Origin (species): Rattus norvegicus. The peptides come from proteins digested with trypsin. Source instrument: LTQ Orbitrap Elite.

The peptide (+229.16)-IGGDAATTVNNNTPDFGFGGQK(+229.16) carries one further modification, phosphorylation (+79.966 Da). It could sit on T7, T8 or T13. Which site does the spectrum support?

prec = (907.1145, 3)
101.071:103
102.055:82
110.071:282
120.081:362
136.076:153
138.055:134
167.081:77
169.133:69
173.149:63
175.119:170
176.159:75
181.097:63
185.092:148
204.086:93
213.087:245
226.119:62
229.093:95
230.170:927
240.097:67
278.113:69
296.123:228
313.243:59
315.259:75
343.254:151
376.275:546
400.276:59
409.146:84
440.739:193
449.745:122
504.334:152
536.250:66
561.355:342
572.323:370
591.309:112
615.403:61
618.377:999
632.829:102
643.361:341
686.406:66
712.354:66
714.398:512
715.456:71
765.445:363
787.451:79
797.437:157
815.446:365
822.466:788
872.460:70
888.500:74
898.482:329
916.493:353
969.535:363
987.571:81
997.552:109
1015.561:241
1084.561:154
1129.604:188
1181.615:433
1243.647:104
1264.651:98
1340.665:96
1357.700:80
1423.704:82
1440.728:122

T13 carries the modification: (+229.16)-IGGDAATTVNNNT(+79.97)PDFGFGGQK(+229.16). On the basis of b8 at 916.493, b9 at 1015.561 and b10 at 1129.604, the site that fits is T13, not T8. Placement on T13 fits b7 at 815.446, b8 at 916.493 and b9 at 1015.561; placement on T7 does not.

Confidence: very high
Labelled peaks:
imm(Q)	101.071
imm(F)	120.081
int PD-CO	185.092
int PD	213.087
int NN	229.093
intact tag	230.170
a1	315.259
b1	343.254
y1	376.275
b2	400.276
y2	504.334
y3	561.355
b4	572.323
y9²⁺	591.309
y4	618.377
y10-H3PO4²⁺	632.829
b5	643.361
a6	686.406
b6	714.398
y5	765.445
a7	787.451
b7-H2O	797.437
b7	815.446
y6	822.466
a8	888.500
b8-H2O	898.482
b8	916.493
y7	969.535
a9	987.571
b9-H2O	997.552
b9	1015.561
y8	1084.561
b10	1129.604
y9	1181.615
b11	1243.647
y10-H3PO4	1264.651
b12-NH3	1340.665
b12	1357.700
b13-H3PO4	1440.728